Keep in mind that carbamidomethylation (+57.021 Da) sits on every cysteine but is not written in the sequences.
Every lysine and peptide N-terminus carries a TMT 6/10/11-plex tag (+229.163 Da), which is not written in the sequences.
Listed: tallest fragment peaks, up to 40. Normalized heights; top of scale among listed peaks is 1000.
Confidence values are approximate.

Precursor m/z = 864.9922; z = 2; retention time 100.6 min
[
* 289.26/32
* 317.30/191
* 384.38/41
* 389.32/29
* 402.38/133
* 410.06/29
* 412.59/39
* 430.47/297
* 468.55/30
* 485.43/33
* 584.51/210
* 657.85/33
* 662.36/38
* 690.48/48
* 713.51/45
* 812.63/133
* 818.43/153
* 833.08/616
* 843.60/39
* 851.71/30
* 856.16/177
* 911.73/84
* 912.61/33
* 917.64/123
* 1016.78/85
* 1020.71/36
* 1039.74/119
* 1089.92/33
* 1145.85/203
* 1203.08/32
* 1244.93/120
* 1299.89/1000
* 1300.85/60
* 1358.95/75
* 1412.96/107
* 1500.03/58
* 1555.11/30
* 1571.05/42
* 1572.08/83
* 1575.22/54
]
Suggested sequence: SLPYQVVEVNPVR 0.99
Modifications: only the fixed ones; Elemental formula: C76[13C]4H130N19[15N]O22; Calculated mass: 1727.9773 Da; Mass error: -4.3 ppm; Protein: Prostaglandin E synthase 2 (Ptges2, Q8BWM0); Location: 123-135; Species: Mus musculus; Cleavage: one end was not made by the enzyme
Interpreted peaks:
* 485.43 = y4+
* 584.51 = y5+
* 713.51 = y6+
* 812.63 = y7+
* 911.73 = y8+
* 1039.74 = y9+
* 1299.89 = y11+
* 1412.96 = y12+
* 317.30 = b1+
* 430.47 = b2+
* 690.48 = b4+
* 818.43 = b5+
* 917.64 = b6+
* 1016.78 = b7+
* 1145.85 = b8+
* 1244.93 = b9+
* 1358.95 = b10+
* 1555.11 = b12+
* 468.55 = y4-NH3+
* 412.59 = b2-H2O+
* 289.26 = a1+
* 402.38 = a2+
* 856.16 = p-H2O++
* 912.61 = y8+ iso1
* 1300.85 = y11+ iso1

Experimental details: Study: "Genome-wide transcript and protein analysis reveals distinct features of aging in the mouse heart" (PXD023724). The sample under study is from Mus musculus. Conditions of this sample: strain: Diversity Outbred; material: heart; mixed in run: 10 mice of ages 6, 12 and 18 months, both sexes. Proteins were subjected to digestion with trypsin. Acquired on Orbitrap Fusion with CID. Low-resolution MS/MS; allow 0.5 m/z on fragment masses.